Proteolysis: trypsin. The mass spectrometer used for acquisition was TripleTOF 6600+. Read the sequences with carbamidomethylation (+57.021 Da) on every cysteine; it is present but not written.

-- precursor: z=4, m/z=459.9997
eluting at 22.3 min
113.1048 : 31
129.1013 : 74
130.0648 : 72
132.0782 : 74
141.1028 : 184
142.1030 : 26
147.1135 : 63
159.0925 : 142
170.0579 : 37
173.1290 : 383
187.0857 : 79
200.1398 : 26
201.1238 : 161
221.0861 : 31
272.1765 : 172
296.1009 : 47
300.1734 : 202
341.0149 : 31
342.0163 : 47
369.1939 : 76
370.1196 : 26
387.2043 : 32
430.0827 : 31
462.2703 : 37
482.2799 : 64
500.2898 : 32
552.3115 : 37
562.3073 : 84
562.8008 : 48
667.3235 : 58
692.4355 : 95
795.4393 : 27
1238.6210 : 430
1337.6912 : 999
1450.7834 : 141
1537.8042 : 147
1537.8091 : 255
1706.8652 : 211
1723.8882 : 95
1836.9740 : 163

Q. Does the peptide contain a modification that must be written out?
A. Negative.

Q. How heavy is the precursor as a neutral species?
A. Multiplying (m/z − 1.00728) by 4 gives a neutral mass of 1835.970 Da.

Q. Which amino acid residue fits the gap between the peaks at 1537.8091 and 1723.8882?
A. The gap comes to 186.0791. The residue that fits is tryptophan (W), residue mass 186.0793.

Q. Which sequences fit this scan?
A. {"LWSLVDAEKKDEYLK": "secure"}

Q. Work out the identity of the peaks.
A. y(1)-H2O at 129.1013 | y(1) at 147.1135 | imm(W) at 159.0925 | int SL-CO at 173.1290 | int SL at 201.1238 | a(2) at 272.1765 | b(2) at 300.1734 | b(3)-H2O at 369.1939 | b(3) at 387.2043 | y(7)^2 at 462.2703 | b(4)-H2O at 482.2799 | b(4) at 500.2898 | y(4) at 552.3115 | y(9)^2 at 562.3073 | y(5) at 667.3235 | y(6) at 795.4393 | y(10) at 1238.6210 | y(11) at 1337.6912 | y(12) at 1450.7834 | y(13) at 1537.8091 | y(14)-NH3 at 1706.8652 | y(14) at 1723.8882 | precursor at 1836.9740

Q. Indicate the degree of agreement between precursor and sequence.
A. Theoretical m/z = 459.9990, thus error = +1.5 ppm.

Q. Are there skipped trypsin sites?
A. Missed sites: 2, after K9 and K10.